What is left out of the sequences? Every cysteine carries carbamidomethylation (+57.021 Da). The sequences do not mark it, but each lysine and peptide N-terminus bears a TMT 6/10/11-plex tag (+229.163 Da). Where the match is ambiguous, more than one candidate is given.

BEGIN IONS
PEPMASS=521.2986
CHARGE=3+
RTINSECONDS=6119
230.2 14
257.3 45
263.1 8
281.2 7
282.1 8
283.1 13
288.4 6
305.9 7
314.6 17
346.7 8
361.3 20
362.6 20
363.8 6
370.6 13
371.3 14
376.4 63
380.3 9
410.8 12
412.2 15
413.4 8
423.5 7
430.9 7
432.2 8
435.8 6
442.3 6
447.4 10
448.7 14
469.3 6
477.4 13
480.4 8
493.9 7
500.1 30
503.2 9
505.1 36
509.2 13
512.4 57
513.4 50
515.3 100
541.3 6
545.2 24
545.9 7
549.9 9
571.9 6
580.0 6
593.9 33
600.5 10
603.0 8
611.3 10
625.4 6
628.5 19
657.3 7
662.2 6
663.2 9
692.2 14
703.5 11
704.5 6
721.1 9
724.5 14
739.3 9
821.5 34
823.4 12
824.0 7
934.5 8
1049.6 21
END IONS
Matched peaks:
376.4	y1
513.4	y2
257.3	y2²⁺
628.5	y3
371.3	y4²⁺
435.8	y5²⁺
361.3	b1
432.2	b2
545.2	b3
346.7	b4²⁺
821.5	b5
934.5	b6
1049.6	b7
593.9	b8²⁺
515.3	parent-H2O³⁺
Best hit: MAIFEIDHK
ID confidence: 0.99
Not ruled out: nothing close
Chemical formula: C66[13C]8H118N14[15N]2O18S
Theoretical neutral mass: 1560.8740 Da
Mass error: -0.0 ppm
Matched intensity: 45%
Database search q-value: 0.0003
Protein match: Flagellar associated protein (PAPYR_4314, A0ABQ8UMR4)
Protein positions: 297-305
Neutral mass: 1560.874 Da
Residues whose order the peaks leave open: none

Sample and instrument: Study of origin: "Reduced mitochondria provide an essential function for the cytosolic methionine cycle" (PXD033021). The sample derives from Paratrimastix pyriformis. Recorded for this sample: material: cells; tmt channels: differential centrifugation subcellular fractions (LOPIT). Proteins were cut into peptides with trypsin. Spectra were recorded on Orbitrap Fusion using CID fragmentation. Fragment m/z values are accurate only to about 0.5.